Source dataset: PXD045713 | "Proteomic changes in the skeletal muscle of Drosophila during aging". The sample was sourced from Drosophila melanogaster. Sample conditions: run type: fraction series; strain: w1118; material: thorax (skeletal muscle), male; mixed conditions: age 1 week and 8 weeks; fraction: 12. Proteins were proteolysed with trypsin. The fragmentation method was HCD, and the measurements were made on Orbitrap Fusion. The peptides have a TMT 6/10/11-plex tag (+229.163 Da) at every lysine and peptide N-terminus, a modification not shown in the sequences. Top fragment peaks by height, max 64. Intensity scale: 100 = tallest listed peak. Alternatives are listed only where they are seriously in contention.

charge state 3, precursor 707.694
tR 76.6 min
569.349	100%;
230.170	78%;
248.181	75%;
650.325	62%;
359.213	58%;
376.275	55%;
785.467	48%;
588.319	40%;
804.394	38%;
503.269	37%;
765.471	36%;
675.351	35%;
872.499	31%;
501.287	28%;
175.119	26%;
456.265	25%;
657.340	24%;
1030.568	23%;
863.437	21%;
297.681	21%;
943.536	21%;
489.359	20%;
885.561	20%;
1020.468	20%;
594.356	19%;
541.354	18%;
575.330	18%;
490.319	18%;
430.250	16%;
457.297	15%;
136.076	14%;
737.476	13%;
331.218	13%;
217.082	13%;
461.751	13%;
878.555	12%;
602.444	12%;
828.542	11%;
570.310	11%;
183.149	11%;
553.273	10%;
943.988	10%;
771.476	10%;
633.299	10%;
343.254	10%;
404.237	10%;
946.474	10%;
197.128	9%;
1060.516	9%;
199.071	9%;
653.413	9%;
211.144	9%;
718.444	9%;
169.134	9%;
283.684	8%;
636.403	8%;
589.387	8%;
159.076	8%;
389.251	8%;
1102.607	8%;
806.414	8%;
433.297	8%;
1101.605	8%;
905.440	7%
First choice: EAASSETDASASPLWTLR
Conf.: 0.99
Not ruled out: none close
Modified residues: only the fixed ones; Molecular formula: C88[13C]4H146N23[15N]O33; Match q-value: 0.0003; Protein: Bifocal, isoform F (bif, M9PHA0); Location: 859-876; Species: Drosophila melanogaster; Measured neutral mass: 2120.060 Da; Residues whose order the peaks leave open: P13-L14, T16-L17
Interpreted peaks:
230.170,intact tag
359.213,b1
785.467,y6
588.319,b4
804.394,b6
675.351,b5
872.499,y7
501.287,b3
175.119,y1
657.340,b5-H2O
1030.568,y9
943.536,y8
1020.468,b8
575.330,y4
430.250,b2
331.218,a1
570.310,b4-H2O
389.251,y3
1102.607,y10 13C
1101.605,y10
905.440,b7